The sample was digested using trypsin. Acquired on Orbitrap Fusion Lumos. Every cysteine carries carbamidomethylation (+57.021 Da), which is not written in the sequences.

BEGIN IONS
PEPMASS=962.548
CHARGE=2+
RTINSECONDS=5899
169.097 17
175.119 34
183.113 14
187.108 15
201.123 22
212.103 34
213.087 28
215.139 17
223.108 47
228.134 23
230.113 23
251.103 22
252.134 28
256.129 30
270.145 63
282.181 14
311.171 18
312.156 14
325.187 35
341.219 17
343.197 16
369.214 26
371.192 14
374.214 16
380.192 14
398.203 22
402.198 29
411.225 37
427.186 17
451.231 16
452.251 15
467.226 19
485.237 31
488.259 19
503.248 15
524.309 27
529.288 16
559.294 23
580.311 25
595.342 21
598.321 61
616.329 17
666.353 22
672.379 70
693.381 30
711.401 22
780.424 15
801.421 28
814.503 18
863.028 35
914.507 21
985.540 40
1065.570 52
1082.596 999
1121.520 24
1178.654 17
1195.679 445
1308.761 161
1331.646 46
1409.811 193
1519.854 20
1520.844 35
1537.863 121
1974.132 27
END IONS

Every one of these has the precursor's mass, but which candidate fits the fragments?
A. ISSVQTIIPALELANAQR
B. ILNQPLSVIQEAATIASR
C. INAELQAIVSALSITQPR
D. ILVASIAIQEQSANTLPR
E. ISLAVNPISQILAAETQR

Answer: A
Per candidate, the matched b and y ions number 15 for A, 2 for B, 2 for C, 1 for D and 3 for E.

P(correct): 99%
What each peak is: 169.097 (internal PA); 175.119 (y1); 183.113 (b2-H2O); 187.108 (internal SV); 201.123 (b2); 212.103 (internal QT-H2O); 215.139 (internal TI); 228.134 (internal VQ); 230.113 (internal QT); 270.145 (b3-H2O); 282.181 (internal IPA); 325.187 (internal QTI-H2O); 343.197 (internal QTI); 369.214 (b4-H2O); 374.214 (y3); 402.198 (internal SSVQ); 411.225 (internal PALE); 488.259 (y4); 524.309 (internal PALEL); 559.294 (y5); 595.342 (internal PALELA); 598.321 (b6-H2O); 616.329 (b6); 672.379 (y6); 711.401 (b7-H2O); 801.421 (y7); 914.507 (y8); 985.540 (y9); 1065.570 (y10-NH3); 1082.596 (y10); 1178.654 (y11-NH3); 1195.679 (y11); 1308.761 (y12); 1409.811 (y13); 1519.854 (y14-H2O); 1520.844 (y14-NH3); 1537.863 (y14)